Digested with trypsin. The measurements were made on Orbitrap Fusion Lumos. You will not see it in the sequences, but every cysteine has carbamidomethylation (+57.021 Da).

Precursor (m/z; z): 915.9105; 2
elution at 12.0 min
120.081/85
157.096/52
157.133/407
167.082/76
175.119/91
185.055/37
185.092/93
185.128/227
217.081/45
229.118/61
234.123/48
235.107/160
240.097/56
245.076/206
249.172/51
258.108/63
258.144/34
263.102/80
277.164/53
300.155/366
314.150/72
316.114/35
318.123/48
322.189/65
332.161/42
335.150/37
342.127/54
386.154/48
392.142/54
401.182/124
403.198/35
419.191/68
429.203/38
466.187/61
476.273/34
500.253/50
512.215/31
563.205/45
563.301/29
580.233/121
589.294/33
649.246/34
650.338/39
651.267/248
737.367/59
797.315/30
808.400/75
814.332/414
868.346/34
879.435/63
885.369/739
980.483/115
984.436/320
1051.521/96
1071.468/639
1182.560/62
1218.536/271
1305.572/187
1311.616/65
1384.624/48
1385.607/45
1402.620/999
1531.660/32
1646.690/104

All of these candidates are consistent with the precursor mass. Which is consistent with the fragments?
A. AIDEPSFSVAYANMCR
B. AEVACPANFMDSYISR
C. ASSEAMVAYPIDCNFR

Select A (AIDEPSFSVAYANMCR).

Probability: 0.99
Labelled peaks:
mz,ion
1402.620,y12
885.369,y7
1071.468,y9
814.332,y6
157.133,a2
300.155,b3
984.436,y8
1218.536,y10
651.267,y5
185.128,b2
245.076,internal DE
1305.572,y11
235.107,internal SF
580.233,y4
1646.690,y14
185.092,internal PS
175.119,y1
120.081,F immonium
167.082,internal PS-H2O
314.150,internal PSF-H2O
419.191,internal PSFS
229.118,internal ID
466.187,y3
342.127,internal DEP
157.096,internal PS-CO
318.123,y2-NH3
217.081,internal DE-CO
563.205,y4-NH3
1385.607,y12-NH3
332.161,internal PSF
335.150,y2
868.346,y7-NH3
258.144,internal SVA
589.294,internal PSFSVA
1531.660,y13